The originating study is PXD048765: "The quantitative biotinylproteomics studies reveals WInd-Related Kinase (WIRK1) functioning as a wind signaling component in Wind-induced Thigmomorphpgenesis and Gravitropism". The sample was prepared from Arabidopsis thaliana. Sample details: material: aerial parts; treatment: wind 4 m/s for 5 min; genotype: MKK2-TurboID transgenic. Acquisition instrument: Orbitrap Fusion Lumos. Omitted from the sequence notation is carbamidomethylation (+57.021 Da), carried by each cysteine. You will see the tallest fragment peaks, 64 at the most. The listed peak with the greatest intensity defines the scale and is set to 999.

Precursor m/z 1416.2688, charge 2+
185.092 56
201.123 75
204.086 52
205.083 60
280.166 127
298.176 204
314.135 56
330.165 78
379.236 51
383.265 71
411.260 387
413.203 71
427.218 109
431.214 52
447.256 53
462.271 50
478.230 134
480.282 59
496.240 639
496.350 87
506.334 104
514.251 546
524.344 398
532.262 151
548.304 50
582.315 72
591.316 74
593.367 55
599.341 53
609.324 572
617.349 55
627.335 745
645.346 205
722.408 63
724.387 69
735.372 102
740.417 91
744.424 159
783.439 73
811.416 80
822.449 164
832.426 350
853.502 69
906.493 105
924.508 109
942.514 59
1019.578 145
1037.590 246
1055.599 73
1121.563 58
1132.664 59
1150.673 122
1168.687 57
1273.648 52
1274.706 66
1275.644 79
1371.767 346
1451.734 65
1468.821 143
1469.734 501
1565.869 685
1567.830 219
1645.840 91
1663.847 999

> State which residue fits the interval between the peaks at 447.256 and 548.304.
The gap is 101.048, which matches threonine (T), residue mass 101.048.

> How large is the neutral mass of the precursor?
From (m/z − 1.00728) × 2 we get 2830.523 Da.

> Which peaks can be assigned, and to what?
y4	447.256
y5	548.304
y7	744.424
y10	1121.563
y12	1275.644
y14	1469.734
y14(2+)	735.372
y16	1663.847
y16(2+)	832.426
b2	201.123
b3	330.165
b4	431.214
b5	532.262
b6	645.346
b9	942.514
b10	1055.599
b11	1168.687
y13-H3PO4	1274.706
y14-H3PO4	1371.767
y14-H2O	1451.734
y15-H3PO4	1468.821
y16-H3PO4	1565.869
y16-H2O	1645.840
y16-H3PO4(2+)	783.439
b4-H2O	413.203
b5-H2O	514.251
b6-H2O	627.335
b7-H2O	724.387
b8-H2O	811.416
b9-H2O	924.508
b10-H2O	1037.590
a6	617.349
internal-PS	185.092
internal-IPS-H2O	280.166
internal-IPS	298.176
internal-IPSI	411.260
internal-PPGPL	462.271
internal-PSIIL	524.344

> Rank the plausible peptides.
{"SIETTIPSIILPPPPPGPLS[Phospho]PVTTAQK": "99%"}

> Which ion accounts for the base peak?
m/z 1663.847 is labelled y16, which refers to the last 16 residues (PPPPPGPLSPVTTAQK), charge 1+.